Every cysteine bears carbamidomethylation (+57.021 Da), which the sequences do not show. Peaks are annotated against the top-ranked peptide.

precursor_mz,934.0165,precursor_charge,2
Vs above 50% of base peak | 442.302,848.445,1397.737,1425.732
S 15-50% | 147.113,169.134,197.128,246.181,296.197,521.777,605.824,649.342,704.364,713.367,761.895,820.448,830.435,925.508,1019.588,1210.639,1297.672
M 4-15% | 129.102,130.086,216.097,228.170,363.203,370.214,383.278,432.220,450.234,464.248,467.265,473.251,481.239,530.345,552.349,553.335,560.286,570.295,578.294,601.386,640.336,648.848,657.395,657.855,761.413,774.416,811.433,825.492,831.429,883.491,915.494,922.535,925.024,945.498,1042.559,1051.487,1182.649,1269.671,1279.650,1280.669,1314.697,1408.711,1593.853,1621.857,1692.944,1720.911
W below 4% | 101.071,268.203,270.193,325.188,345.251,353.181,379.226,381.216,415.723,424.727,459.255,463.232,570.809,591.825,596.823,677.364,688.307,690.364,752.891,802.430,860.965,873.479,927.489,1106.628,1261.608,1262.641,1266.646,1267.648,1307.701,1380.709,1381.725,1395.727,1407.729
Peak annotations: y1 = 147.113; y2 = 246.181; y3 = 345.251; y4 = 442.302; y6 = 657.395; y8 = 825.492; y9 = 922.535; y10 = 1019.588; y11 = 1106.628; y12 = 1266.646; b2 = 270.193; b3 = 383.278; b4 = 530.345; b5 = 601.386; b6 = 761.413; b7 = 848.445; b8 = 945.498; b8(2+) = 473.251; b9 = 1042.559; b9(2+) = 521.777; b11 = 1210.639; b11(2+) = 605.824; b12 = 1297.672; b12(2+) = 649.342; b13 = 1425.732; b13(2+) = 713.367; b14(2+) = 761.895; b15 = 1621.857; b15(2+) = 811.433; b16 = 1720.911; b16(2+) = 860.965; y1-H2O = 129.102; y1-NH3 = 130.086; y2-H2O = 228.170; y5-NH3 = 553.335; b7-H2O = 830.435; b7-NH3 = 831.429; b8-H2O = 927.489; b8-H2O(2+) = 464.248; b11-H2O(2+) = 596.823; b12-H2O = 1279.650; b12-H2O(2+) = 640.336; b13-H2O = 1407.729; b13-NH3 = 1408.711; b13-H2O(2+) = 704.364; b14-H2O(2+) = 752.891; b15-H2O(2+) = 802.430; a7 = 820.448; a11 = 1182.649; a12 = 1269.671; a13 = 1397.737; a15 = 1593.853; prec-H2O(2+) = 925.024; prec-NH3(2+) = 925.508; internal PV-CO = 169.134; internal PV = 197.128; internal SQ = 216.097; internal PVV = 296.197; internal QPV = 325.188; internal PPAS = 353.181; internal PPPA = 363.203; internal PPPAS = 450.234; internal PPASQ = 481.239; internal PPPASQ = 578.294; imm(Q) = 101.071; y12 iso1 = 1267.648
Proposed peptide: RLLFACSPPPASQPVVK
P(correct): 0.99
Modifications: only the fixed ones
Molecular formula: C85H139N23O22S
Intensity explained: 87%
Bond coverage: 14 of 16

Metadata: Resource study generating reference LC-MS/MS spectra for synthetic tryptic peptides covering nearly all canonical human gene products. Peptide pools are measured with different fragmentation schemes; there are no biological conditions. Sample conditions: run type: standard. Fragmentation was done with HCD. No biological sample was used; the peptides were synthesised.